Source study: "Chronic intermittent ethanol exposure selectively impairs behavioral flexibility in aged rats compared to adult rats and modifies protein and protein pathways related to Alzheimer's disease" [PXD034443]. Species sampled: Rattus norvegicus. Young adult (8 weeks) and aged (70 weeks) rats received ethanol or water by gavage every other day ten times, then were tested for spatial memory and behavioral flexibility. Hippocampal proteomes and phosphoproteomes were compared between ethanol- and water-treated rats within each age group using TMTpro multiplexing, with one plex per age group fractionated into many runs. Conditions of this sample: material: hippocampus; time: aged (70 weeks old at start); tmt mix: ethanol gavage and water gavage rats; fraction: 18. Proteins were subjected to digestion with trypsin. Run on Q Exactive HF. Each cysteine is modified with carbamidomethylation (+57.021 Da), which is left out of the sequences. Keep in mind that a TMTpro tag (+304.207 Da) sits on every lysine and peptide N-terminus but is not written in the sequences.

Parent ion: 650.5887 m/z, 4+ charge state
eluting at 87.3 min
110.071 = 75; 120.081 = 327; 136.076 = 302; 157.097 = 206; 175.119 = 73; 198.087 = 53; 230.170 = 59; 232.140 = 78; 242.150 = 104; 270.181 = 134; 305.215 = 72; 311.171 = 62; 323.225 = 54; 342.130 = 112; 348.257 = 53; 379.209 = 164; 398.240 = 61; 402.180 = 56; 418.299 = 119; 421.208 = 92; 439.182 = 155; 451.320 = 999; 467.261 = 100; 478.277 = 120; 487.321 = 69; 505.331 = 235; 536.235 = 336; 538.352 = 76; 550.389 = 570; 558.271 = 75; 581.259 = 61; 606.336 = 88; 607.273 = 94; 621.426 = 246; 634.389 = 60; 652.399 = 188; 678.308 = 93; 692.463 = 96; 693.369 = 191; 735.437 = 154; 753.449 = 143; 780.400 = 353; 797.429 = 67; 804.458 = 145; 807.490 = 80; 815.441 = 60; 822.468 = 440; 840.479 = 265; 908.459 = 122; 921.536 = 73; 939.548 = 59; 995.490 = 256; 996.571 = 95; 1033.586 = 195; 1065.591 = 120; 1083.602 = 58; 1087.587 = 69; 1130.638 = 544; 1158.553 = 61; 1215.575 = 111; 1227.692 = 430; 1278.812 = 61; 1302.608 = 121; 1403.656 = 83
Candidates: {"LSFTSVGSITSGYSQSSQVFGR": "99%"}
Modifications: only the fixed ones | Elemental formula: C108[13C]7H180N28[15N]2O38 | Theoretical neutral mass: 2598.3250 Da | Error: +0.3 ppm | Intensity explained: 47% | Cleavages seen: 21 of 21 | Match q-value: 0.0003 | Protein's organism: Rattus norvegicus
Peak labels: 120.081 is imm F, 136.076 is imm Y, 157.097 is int. VG, 175.119 is y1, 232.140 is y2, 305.215 is cleaved tag, 379.209 is y3, 418.299 is b1, 478.277 is y4, 487.321 is b2-H2O, 505.331 is b2, 606.336 is y5, 634.389 is b3-H2O, 652.399 is b3, 693.369 is y6, 735.437 is b4-H2O, 753.449 is b4, 780.400 is y7, 822.468 is b5-H2O, 840.479 is b5, 908.459 is y8, 921.536 is b6-H2O, 939.548 is b6, 995.490 is y9, 996.571 is b7, 1065.591 is b8-H2O, 1083.602 is b8, 1158.553 is y10, 1215.575 is y11, 1302.608 is y12, 1403.656 is y13